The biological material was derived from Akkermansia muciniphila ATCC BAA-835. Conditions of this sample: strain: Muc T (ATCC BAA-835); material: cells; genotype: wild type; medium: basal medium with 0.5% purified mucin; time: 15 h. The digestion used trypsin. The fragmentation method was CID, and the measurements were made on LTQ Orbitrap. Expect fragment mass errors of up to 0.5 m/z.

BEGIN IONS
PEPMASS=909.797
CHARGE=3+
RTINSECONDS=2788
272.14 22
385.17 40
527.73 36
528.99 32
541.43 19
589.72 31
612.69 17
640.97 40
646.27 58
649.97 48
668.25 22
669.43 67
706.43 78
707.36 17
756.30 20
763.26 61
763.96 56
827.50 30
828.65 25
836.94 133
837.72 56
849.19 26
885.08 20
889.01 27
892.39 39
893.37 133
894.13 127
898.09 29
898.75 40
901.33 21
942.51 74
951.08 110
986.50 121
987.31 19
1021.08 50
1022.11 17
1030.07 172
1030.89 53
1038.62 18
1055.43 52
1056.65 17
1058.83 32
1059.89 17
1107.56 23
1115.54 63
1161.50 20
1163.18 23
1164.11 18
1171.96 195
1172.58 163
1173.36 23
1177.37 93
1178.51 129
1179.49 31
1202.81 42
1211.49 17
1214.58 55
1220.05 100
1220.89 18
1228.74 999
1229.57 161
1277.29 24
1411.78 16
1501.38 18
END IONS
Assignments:
272.14 y2
385.17 y3
640.97 b13-H2O^2+
669.43 y6
756.30 y7
827.50 y8
836.94 b16^2+
893.37 b17^2+
942.51 y9
951.08 b18^2+
986.50 b19^2+
1021.08 b20-H2O^2+
1030.07 b20^2+
1055.43 y10
1058.83 b21^2+
1115.54 b22^2+
1163.18 b23-H2O^2+
1171.96 b23^2+
1202.81 y11
1220.05 b24-H2O^2+ or b24-NH3^2+
1228.74 b24^2+
1277.29 b25^2+
Rank 1: NAHDNGPHAAIAELNFLDASGNLLPR
Confidence: very strong
Also possible: n/a
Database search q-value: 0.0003
Source protein: Beta-galactosidase (Amuc_1686, B2UM60)
Observed mass: 2726.369 Da